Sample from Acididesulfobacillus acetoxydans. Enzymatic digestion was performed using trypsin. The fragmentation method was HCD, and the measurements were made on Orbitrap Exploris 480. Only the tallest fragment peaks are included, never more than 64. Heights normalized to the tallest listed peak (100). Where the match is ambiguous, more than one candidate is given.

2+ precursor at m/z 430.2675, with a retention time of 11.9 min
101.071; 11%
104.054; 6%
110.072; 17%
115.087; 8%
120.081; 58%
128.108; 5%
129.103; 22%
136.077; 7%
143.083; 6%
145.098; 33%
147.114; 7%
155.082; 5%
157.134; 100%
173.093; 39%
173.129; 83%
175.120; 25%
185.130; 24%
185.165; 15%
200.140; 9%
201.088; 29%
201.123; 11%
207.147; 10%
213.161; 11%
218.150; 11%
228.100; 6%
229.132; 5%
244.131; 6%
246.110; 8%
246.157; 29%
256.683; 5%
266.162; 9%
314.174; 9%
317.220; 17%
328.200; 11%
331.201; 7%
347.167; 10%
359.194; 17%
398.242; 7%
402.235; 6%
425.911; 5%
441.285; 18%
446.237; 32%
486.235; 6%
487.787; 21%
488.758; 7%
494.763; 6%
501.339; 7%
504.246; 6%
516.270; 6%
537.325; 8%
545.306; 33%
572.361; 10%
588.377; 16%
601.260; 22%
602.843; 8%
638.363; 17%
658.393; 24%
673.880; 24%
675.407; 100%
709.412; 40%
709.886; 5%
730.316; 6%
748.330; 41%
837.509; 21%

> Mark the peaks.
mz,ion
147.114,y1
218.150,y2
317.220,y3
501.339,y5
588.377,y6
675.407,y7
185.130,b2
359.194,b4
129.103,y1-H2O
200.140,y2-H2O
201.123,y2-NH3
157.134,a2
331.201,a4
228.100,SSA-H2O internal
246.110,SSA internal

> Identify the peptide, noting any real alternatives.
#1 ALSSAIVAK	almost certain
Another precursor seems to contribute: AEIVVGDR (2+), giving y1 175.120, b2 201.088, b3 314.174, y3 347.167, y4 446.237, y5 545.306, y6 658.393